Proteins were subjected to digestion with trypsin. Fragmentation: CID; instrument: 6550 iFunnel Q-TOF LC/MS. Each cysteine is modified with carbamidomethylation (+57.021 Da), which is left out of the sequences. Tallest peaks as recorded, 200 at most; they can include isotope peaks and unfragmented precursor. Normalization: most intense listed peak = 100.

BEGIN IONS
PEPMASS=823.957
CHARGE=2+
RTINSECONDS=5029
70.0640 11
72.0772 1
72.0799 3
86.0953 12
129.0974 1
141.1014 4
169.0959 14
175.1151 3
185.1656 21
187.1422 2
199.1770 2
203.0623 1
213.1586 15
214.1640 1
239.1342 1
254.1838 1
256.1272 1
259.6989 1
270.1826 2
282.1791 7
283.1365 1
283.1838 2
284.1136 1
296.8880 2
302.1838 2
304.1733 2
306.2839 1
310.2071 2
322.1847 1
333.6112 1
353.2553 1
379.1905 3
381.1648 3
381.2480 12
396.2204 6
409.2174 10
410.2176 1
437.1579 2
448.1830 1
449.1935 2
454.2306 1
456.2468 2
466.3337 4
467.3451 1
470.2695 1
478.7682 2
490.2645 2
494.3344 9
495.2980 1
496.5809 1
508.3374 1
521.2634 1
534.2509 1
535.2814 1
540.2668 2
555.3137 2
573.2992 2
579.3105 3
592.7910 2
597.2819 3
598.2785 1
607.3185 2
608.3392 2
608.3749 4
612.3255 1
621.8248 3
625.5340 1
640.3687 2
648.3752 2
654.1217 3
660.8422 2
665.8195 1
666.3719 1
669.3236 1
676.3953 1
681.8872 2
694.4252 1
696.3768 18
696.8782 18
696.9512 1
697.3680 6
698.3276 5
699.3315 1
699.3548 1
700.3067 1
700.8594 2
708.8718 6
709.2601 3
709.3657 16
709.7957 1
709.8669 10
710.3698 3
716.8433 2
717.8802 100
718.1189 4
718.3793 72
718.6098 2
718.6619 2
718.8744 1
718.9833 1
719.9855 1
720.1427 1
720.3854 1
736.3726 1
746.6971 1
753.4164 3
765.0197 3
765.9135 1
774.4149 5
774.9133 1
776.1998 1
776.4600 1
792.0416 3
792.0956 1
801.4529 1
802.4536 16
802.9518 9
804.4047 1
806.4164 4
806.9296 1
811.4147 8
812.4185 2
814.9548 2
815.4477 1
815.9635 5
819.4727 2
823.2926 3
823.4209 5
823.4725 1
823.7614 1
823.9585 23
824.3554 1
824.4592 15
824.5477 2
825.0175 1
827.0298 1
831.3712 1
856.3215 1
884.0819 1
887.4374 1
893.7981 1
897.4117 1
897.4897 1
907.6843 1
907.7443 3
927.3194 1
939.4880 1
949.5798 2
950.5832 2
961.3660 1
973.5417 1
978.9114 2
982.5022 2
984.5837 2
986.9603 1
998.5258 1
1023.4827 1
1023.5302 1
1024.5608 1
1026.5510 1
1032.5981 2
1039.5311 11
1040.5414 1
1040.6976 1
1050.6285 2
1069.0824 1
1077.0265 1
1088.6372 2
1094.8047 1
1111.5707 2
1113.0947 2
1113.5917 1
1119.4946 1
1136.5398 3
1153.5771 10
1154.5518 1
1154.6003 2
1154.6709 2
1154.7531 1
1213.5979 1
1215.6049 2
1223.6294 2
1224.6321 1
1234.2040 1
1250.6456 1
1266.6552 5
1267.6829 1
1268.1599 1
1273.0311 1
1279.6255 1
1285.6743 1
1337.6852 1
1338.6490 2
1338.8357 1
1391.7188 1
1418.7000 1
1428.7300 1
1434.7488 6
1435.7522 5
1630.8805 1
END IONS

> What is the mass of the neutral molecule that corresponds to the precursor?
1645.899 Da, where the mass equals 2 times (m/z − 1.00728).

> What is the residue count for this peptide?
Residues: 15.

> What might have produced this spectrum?
1) VLPALNGK(+43.01)LTGMSFR [0.90]

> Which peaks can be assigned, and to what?
y13^2	717.8802
y13^2 iso1	718.3793
p^2	823.9585
a2	185.1656
y13-NH3^2	709.3657
b2	213.1586
p^2 iso1	824.4592
int(PA)	169.0959
b4	381.2480
imm L/I	86.0953
imm P	70.0640
y9	1039.5311
y10	1153.5771
y13-NH3^2 iso1	709.8669
y3	409.2174
b5	494.3344
y7	811.4147
int(LPA)	282.1791
int(PALN)	396.2204
y13	1434.7488
y13-H2O^2	708.8718
y11	1266.6552
y13 iso1	1435.7522
y14^2	774.4149
y6	698.3276
int(PA-CO)	141.1014
a5	466.3337
b6	608.3749
y13-NH3^2 iso2	710.3698
y1	175.1151
y5	597.2819
imm V	72.0799
y10-NH3	1136.5398
b3	310.2071
b7-NH3	648.3752
b8-NH3	819.4727
y7 iso1	812.4185
b10	1050.6285
p-H2O^2	814.9548
b9	949.5798
y12-NH3^2	660.8422
y2-H2O	304.1733
y8	982.5022
y4	540.2668
int(LPA) iso1	283.1838
y12	1337.6852
a4	353.2553
y14^2 iso1	774.9133
y13^2 iso2	718.8744
y9 iso1	1040.5414
y3 iso1	410.2176
y2	322.1847
y6 iso1	699.3315
y14-NH3^2	765.9135
b2 iso1	214.1640

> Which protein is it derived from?
glyceraldehyde-3-phosphate dehydrogenase (phosphorylating) (g3pdh, A0A1S6PVK8), residues 50 to 64; it is shared, with other genes numbering 1.

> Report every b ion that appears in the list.
b2, b3, b4, b5, b6, b9 and b10.

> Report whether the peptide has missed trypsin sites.
The peptide contains none.

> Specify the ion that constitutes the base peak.
m/z 717.8802 corresponds to y13^2, i.e. the last 13 residues (PALNGKLTGMSFR), charge 2+.